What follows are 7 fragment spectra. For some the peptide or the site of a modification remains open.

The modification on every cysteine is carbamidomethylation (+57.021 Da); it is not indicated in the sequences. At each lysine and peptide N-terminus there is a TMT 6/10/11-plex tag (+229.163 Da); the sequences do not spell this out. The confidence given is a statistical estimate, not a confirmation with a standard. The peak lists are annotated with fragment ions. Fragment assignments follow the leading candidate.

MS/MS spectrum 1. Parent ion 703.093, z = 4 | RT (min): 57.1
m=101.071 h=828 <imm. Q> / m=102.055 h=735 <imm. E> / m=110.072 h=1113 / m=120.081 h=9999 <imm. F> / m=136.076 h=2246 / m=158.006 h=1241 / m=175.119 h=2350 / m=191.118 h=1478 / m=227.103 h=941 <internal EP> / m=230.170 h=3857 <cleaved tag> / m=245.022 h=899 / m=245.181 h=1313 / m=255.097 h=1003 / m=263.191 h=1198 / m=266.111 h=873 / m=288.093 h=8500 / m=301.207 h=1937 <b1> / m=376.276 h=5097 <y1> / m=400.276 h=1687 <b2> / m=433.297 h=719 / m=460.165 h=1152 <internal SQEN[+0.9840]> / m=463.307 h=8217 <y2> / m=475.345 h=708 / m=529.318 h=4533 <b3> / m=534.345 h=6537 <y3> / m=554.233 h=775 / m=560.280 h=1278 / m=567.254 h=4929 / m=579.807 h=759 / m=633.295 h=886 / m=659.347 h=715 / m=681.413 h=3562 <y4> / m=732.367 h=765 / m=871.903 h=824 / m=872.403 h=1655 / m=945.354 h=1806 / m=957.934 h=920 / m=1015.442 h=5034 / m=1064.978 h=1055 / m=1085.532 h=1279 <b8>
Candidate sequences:
1. AVEPSQEN[+0.9840]GAREENGDDVFASK via the M+1 peak | 85%
Chemical formula: C112[13C]8H188N30[15N]2O45

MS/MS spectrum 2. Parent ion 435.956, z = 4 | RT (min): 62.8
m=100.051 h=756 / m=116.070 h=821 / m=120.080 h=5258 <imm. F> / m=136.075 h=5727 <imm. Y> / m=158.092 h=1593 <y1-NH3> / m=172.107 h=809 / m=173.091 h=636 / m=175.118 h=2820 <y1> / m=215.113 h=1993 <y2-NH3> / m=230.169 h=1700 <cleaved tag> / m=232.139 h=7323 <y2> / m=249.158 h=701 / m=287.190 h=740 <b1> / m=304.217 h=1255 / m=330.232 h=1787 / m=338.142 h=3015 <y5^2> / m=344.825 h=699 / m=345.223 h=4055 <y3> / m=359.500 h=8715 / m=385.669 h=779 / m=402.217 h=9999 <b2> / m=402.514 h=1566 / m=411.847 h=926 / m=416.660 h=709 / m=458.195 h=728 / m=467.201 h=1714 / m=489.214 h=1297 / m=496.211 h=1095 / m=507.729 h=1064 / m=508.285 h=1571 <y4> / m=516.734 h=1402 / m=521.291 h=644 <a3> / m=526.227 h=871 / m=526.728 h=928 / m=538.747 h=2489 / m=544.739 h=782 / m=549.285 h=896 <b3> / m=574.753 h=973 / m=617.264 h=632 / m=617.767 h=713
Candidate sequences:
1. GDFPGTYVEYIGR plus a calcium ion in place of two protons (+37.947 Da), site not determined | 90%

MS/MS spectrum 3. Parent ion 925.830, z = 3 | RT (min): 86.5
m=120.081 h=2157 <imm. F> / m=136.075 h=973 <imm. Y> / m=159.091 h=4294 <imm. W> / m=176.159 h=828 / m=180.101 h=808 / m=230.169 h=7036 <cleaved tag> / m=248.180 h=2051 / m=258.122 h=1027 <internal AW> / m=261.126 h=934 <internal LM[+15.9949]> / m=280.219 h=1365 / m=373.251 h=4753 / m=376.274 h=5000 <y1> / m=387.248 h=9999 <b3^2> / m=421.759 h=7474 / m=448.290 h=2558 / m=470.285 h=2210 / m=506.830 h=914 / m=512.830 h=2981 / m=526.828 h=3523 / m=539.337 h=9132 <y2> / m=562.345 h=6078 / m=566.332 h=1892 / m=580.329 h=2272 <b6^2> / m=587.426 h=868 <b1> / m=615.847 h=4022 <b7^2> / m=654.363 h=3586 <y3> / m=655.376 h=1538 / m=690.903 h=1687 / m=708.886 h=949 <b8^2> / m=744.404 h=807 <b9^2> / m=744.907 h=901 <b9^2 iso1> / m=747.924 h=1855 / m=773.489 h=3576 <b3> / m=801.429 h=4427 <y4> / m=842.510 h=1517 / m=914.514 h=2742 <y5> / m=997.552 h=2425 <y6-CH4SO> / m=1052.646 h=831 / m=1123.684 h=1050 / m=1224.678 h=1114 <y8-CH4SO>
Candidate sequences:
1. KADCP[+15.9949]IAWANLM[+15.9949]LFDYK | 70%

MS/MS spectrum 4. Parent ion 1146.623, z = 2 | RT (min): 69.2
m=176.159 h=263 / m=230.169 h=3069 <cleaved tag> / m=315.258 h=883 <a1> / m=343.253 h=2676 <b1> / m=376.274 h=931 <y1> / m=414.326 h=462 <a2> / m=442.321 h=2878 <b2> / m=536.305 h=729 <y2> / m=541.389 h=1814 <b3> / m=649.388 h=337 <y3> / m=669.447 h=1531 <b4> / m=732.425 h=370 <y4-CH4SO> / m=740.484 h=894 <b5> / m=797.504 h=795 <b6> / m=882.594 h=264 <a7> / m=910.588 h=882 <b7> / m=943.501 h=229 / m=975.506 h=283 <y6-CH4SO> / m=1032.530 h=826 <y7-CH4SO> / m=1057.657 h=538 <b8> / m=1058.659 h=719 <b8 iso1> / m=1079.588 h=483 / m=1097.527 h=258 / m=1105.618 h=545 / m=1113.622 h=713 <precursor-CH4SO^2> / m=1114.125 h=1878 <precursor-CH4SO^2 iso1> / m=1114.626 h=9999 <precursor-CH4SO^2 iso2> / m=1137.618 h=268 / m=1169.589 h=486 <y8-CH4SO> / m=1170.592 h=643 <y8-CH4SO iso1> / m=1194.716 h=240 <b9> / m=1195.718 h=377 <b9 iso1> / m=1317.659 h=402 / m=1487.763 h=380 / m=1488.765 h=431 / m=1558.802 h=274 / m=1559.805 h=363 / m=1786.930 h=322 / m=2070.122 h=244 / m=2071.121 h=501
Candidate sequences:
1. LVVQAGLFHGNEM[+15.9949]LCK via the M+2 peak | 90%
2. LVVQAGLFHGN[+0.9840]EM[+15.9949]LCK via the M+1 peak | 10%
Deamidation and a 13C precursor both add about 1 Da.
Chemical formula: C96[13C]8H170N24[15N]2O27S2; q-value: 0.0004

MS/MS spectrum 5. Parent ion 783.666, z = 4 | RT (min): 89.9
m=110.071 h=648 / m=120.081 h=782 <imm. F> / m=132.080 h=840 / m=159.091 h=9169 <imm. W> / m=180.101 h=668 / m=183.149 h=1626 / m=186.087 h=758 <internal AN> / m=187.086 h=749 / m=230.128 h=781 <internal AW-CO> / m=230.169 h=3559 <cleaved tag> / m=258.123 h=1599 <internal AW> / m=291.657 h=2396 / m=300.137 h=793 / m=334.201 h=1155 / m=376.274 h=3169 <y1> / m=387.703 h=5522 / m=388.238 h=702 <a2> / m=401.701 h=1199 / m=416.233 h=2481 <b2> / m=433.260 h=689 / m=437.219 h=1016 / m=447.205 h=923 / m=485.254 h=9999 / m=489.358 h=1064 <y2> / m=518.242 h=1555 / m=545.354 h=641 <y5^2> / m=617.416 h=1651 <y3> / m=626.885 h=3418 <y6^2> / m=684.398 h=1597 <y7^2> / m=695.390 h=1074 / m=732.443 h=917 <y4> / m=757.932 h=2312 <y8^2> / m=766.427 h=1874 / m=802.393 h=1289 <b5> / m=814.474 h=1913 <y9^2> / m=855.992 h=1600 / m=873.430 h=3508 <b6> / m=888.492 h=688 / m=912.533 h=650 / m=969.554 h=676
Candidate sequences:
1. ADCP[+15.9949]IAWANLM[+15.9949]LFDYKDQLK | 55%
2. ADCP[+15.9949]IAW[+15.9949]ANLMLFDYKDQLK | 15%
Same sequence; the site is what is uncertain.

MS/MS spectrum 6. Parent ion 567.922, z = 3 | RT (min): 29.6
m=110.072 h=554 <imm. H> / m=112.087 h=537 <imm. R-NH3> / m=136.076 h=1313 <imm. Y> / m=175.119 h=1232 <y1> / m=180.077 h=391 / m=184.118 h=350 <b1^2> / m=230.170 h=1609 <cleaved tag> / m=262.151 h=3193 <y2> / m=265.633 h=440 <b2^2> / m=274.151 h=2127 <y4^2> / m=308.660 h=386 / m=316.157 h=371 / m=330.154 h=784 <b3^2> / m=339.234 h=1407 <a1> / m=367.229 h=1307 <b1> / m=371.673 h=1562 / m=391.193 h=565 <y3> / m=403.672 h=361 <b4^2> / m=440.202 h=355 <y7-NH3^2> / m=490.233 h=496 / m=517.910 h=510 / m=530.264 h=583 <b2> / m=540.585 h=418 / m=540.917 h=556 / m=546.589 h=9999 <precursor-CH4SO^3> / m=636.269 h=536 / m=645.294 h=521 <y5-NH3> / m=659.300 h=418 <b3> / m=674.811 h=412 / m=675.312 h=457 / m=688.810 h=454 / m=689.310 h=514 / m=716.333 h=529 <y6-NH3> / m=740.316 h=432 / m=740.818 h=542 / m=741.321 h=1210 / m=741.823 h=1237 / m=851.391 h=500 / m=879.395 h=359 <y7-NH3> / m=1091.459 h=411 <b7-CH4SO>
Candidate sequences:
1. HM[+31.9898]EM[+15.9949]YADRESR | 90%
Chemical formula: C65[13C]4H109N20[15N]O25S2; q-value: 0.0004

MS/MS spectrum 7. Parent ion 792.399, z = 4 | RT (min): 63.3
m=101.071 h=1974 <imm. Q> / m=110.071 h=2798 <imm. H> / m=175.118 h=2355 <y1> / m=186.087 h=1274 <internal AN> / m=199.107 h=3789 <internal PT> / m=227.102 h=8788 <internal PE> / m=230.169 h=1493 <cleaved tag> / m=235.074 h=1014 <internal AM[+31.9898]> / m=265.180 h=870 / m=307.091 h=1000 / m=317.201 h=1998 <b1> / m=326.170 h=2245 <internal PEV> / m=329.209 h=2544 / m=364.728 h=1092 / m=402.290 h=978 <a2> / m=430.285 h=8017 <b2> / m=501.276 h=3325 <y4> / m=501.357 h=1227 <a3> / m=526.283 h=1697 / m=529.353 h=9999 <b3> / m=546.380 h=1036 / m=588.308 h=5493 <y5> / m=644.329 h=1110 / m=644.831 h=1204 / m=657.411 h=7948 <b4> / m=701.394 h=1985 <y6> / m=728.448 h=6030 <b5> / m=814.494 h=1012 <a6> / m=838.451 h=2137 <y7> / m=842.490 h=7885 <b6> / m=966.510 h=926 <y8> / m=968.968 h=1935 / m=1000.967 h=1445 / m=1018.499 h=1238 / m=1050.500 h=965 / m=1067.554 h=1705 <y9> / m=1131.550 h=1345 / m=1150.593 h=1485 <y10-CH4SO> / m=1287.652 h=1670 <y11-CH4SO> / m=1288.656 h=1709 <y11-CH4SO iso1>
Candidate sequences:
1. SLVQANPEVAM[+31.9898]DSIVHM[+15.9949]TQHISPTQR | 75%

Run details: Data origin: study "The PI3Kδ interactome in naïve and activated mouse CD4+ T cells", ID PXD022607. The specimen is from Mus musculus. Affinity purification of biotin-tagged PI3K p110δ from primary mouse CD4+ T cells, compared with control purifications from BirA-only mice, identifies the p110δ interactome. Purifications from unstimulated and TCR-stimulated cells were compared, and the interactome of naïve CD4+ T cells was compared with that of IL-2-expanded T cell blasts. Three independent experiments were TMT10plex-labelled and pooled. Proteolysis was carried out with trypsin. MS2 spectra: HCD, acquired on Q Exactive Plus.